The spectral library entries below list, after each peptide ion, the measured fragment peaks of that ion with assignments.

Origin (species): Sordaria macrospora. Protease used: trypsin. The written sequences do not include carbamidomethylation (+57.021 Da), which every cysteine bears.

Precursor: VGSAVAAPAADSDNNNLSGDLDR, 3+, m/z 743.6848
	662.311: 999 "y6"
	775.395: 339 "y7"
	575.278: 327 "y5"
	403.229: 247 "y3"
	889.442: 215 "y8"
	175.119: 205 "y1"
	457.238: 192
	556.308: 163 "b7"
	315.166: 161 "b4"
	355.160: 129 "int(PAAD)"
	538.298: 129 "b7-H2O"
	1656.707: 123 "y16-NH3"
	169.097: 121 "int(AP)"
	439.229: 111
	899.345: 110
	297.155: 109 "b4-H2O"
	240.134: 104 "int(AAP)"
	440.246: 100
	1003.483: 97 "y9"
	386.194: 93
	1117.510: 80 "y10"
	557.220: 78 "int(PAADSD)"
	287.172: 75 "a4"
	1319.577: 74 "y12"
	785.303: 74
	485.273: 72 "b6"
	414.236: 68 "b5"
	837.879: 59
	1417.570: 57 "y13-NH3"
	467.262: 55 "b6-H2O"
	290.145: 53 "y2"
	882.323: 53
	368.192: 52
	369.210: 51
	671.263: 49
	311.172: 48 "int(AAPA)"
	986.459: 48 "y9-NH3"
	226.119: 48 "b3-H2O"
	1506.619: 46
	528.313: 46 "a7"
	511.289: 46
	198.087: 45 "int(GSA-H2O)"
	382.207: 43
	313.187: 42 "int(AVAA)"
	1100.491: 41 "y10-NH3"
	244.129: 40 "b3"
	1435.601: 39 "y13 isotope"
	1083.454: 37
	269.162: 35
	1013.427: 35
	1232.541: 35 "y11"
	872.398: 34 "y8-NH3"
	1302.537: 34 "y12-NH3"
	429.246: 33
	518.255: 33 "y4"
	386.245: 33
	242.150: 33 "int(AVA)"
	1434.598: 32 "y13"
	1488.633: 31 "y14-NH3"
	171.113: 31 "int(AV)"
	768.279: 31
	270.145: 30
	216.098: 29 "int(GSA)"
	1012.434: 29
Estimated confidence: 0.99

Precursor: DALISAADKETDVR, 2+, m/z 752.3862
	1091.532: 999 "y10"
	274.187: 767 "y2"
	300.155: 565 "b3"
	187.072: 300 "b2"
	933.466: 232 "y8"
	1004.499: 223 "y9"
	1204.613: 215 "y11"
	1230.585: 205 "b12"
	747.396: 180 "y6"
	1816.826: 141
	862.428: 134 "y7"
	175.118: 124 "y1"
	874.890: 110
	743.363: 109
	129.102: 104
	874.400: 99
	1522.718: 90
	159.076: 87 "a2"
	546.268: 81 "y10++"
	1092.514: 72
	272.160: 70 "a3"
	255.134: 62
	413.240: 59 "b4"
	818.348: 57
	602.809: 57 "y11++"
	490.262: 55 "y4"
	440.213: 54
	343.208: 52
	619.300: 46 "y5"
	1073.520: 45 "y10-H2O"
	659.347: 31 "y12++"
	185.165: 30
	931.430: 29
	1014.506: 28 "b10"
	1074.495: 28 "y10-NH3"
	327.130: 28
	387.189: 27
	482.258: 27 "b5-H2O"
	201.122: 26 "int(IS)"
	120.079: 26
	198.640: 24
	743.849: 24
	1044.511: 23
	571.309: 22 "b6"
	860.891: 21
	668.840: 21
	1317.683: 21 "y12"
	126.466: 21
	199.181: 20
	500.268: 20 "b5"
	731.324: 20
	1212.586: 20 "b12-H2O"
	1329.611: 19
	715.324: 18
	385.241: 17 "a4"
	1009.473: 16
	732.866: 16
	458.221: 16 "y8-H2O++"
	647.349: 15
	257.161: 14 "y2-NH3"
	502.753: 14 "y9++"
	126.486: 14
	492.810: 13
	407.227: 12
Estimated confidence: 0.99

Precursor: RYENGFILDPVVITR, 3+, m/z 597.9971
	684.441: 999 "y6"
	767.345: 580 "b6"
	880.428: 332 "b7"
	620.278: 309 "b5"
	488.318: 269 "y4"
	799.467: 220 "y7"
	852.434: 195 "a7"
	1108.544: 191 "b9"
	912.555: 163 "y8"
	739.350: 155 "a6"
	587.386: 112 "y5"
	169.133: 86 "int(PV-CO)"
	197.128: 70 "int(PV)"
	389.250: 68 "y3"
	175.118: 53 "y1"
	296.196: 45 "int(PVV)"
	994.518: 37
	1026.632: 37
	229.118: 36 "int(LD)"
	750.317: 24 "b6-NH3"
	259.141: 21 "y2-NH3"
	667.416: 17 "y6-NH3"
	1036.548: 17
	993.502: 16 "b8"
	342.202: 16 "int(ILD)"
	592.283: 15 "a5"
	965.513: 15 "a8"
	966.503: 15
	199.179: 13
	449.213: 12 "b3"
	276.166: 12 "y2"
	1451.710: 12
	1451.306: 11
	1025.632: 11 "y9"
	722.325: 10
	411.222: 10 "int(DPVV)"
Estimated confidence: 0.99

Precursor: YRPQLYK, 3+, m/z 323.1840
	136.076: 999 "immonium Y"
	303.145: 935 "b2-NH3"
	84.081: 409 "immonium K-NH3"
	534.293: 405 "y4-NH3"
	147.113: 382 "y1"
	320.170: 363 "b2"
	129.102: 361 "y1-H2O"
	310.177: 281 "y2"
	130.086: 267 "y1-NH3"
	86.097: 239 "immonium L/I"
	70.063: 232 "immonium P"
	254.160: 200 "int(RP)"
	72.081: 165
	84.045: 151 "immonium Q-NH3"
	423.258: 150 "y3"
	261.122: 142
	226.118: 125 "int(PQ)"
	143.118: 123
	402.737: 122 "y6++"
	545.281: 93 "b4"
	316.177: 77 "y5-NH3++"
	658.366: 67 "b5"
	115.086: 65
	119.049: 62
	98.984: 62
	107.049: 60
	112.087: 59 "immonium R-NH3"
	495.306: 56 "int(RPQL)"
	382.217: 54 "int(RPQ)"
	138.067: 53
	147.044: 51
	551.318: 51 "y4"
	533.301: 47
	434.251: 44
	622.156: 43
	292.165: 43 "y2-H2O"
	571.856: 42
	197.103: 42
	86.142: 42
	126.439: 38
	494.744: 37
	126.451: 35
	82.183: 34
	126.412: 33
	89.406: 32
	253.446: 31
	171.931: 30
	185.103: 29
	78.493: 28
	198.126: 28
	128.920: 28
	110.072: 27
	78.487: 27
	214.131: 27
	126.423: 24
	75.154: 23
	303.110: 21
Estimated confidence: 0.99

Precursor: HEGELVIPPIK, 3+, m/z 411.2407
	454.302: 999 "y4"
	86.094: 717
	566.258: 591 "b5"
	665.326: 486 "b6"
	453.173: 310 "b4"
	357.250: 244 "y3"
	567.386: 175 "y5"
	326.207: 166
	267.109: 162 "b2"
	637.330: 139 "a6"
	538.263: 134 "a5"
	227.654: 107 "y4++"
	110.072: 101 "immonium H"
	183.149: 89 "int(IP-CO)"
	211.144: 87 "int(IP)"
	345.224: 87
	215.085: 84
	232.140: 79
	147.113: 70 "y1"
	308.196: 70 "int(IPP)"
	436.291: 68 "y4-H2O"
	579.291: 57
	120.081: 49
	647.312: 48 "b6-H2O"
	379.184: 45
	548.245: 45 "b5-H2O"
	515.291: 41
	552.250: 40
	435.161: 37 "b4-H2O"
	229.155: 35
	129.102: 35 "y1-H2O"
	425.178: 33 "a4"
	185.164: 33
	126.055: 32
	260.198: 31 "y2"
	195.113: 31 "int(PP)"
	324.130: 30 "b3"
	130.087: 28 "y1-NH3"
	459.137: 26
	249.100: 26 "b2-H2O"
	306.120: 25 "b3-H2O"
	175.119: 25
	593.284: 24
	258.151: 23
	239.114: 23 "a2"
	201.124: 22
	620.311: 21
	316.115: 20 "int(EGE)"
	359.240: 20
	492.257: 20
	98.061: 17
	722.395: 16
	159.091: 15
	536.286: 15
	619.401: 12
	549.379: 12
	551.261: 12
	370.180: 12
	290.149: 12
	428.263: 12
	666.452: 12 "y6"
	330.112: 12
	472.324: 11
	750.448: 11
Estimated confidence: 0.99

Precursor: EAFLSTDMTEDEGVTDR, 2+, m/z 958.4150
	1455.590: 999 "y13"
	1368.553: 460 "y12"
	1021.442: 425 "y9"
	1267.510: 413 "y11"
	348.155: 384 "b3"
	1152.483: 365 "y10"
	201.087: 304 "b2"
	676.326: 214 "y6"
	1568.674: 213 "y14"
	920.395: 182 "y8"
	791.349: 172 "y7"
	547.283: 168 "y5"
	1419.560: 143
	175.119: 137 "y1"
	391.193: 133 "y3"
	1300.661: 129
	1299.677: 125
	1202.603: 114
	330.144: 105 "b3-H2O"
	1437.575: 104 "y13-H2O"
	1050.562: 93
	1187.613: 83
	233.164: 82 "int(FL-CO)"
	1400.696: 73
	530.261: 62 "b5-H2O"
	1409.666: 62
	173.092: 61 "a2"
	1394.666: 56
	1105.552: 52
	183.076: 50 "b2-H2O"
	261.159: 49 "int(FL)"
	443.230: 49 "b4-H2O"
	302.150: 46
	701.366: 43
	461.239: 41 "b4"
	201.120: 38
	433.248: 35
	417.191: 35
	244.165: 34
	303.134: 34
	136.075: 33
	371.155: 32
	1350.524: 32
	415.233: 31
	290.146: 31 "y2"
	219.112: 31 "int(AF)"
	902.382: 30 "y8-H2O"
	1134.458: 29
	644.355: 28
	1003.427: 28 "y9-H2O"
	1715.713: 27
	1008.501: 26
	1223.552: 23
	564.263: 23
	512.248: 23
	1056.501: 22
	658.311: 22 "y6-H2O"
	381.216: 22
	700.867: 22
	840.419: 21
	294.180: 20
	490.260: 20 "y4"
	773.330: 20
	1222.549: 20
Estimated confidence: 0.99